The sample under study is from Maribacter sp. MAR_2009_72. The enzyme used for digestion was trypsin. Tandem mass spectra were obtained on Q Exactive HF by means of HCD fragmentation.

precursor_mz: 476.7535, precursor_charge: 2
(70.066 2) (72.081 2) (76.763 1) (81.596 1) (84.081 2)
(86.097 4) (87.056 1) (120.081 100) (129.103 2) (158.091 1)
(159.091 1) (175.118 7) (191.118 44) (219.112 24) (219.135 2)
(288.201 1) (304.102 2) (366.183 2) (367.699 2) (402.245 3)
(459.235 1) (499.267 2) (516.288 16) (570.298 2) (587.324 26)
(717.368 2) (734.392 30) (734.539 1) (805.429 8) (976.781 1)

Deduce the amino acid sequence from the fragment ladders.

The precursor is at m/z 476.7535, its charge is 2+, and its neutral mass is 951.492 Da.

Start at 19.018 (water plus a proton) and follow the y series from the C-terminus:
y1 175.118: +156.100 = R
y2 288.201: +113.083 = L/I
y3 402.245: +114.044 = N
y4 516.288: +114.043 = N
y5 587.324: +71.036 = A
y6 734.392: +147.068 = F
y7 805.429: +71.037 = A
From the last y ion to the whole peptide (MH+): 147.07 = F

b ladder, starting at 1.007 for a proton, read from the N-terminus:
b2 219.112: +218.105 = possibly A + F
b3 366.183: +147.071 = F

Assigned peptide FAFANNLR, theoretical mass 951.493 Da. Note that the steps do not separate L from I.

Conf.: confident, 99%
Matched peaks: 86.097 is immonium L/I, 87.056 is immonium N, 120.081 is immonium F, 158.091 is y_1-NH3, 175.118 is y_1, 191.118 is a_2, 219.112 is b_2, 288.201 is y_2, 366.183 is b_3, 367.699 is y_6++, 402.245 is y_3, 516.288 is y_4, 570.298 is y_5-NH3, 587.324 is y_5, 717.368 is y_6-NH3, 734.392 is y_6, 805.429 is y_7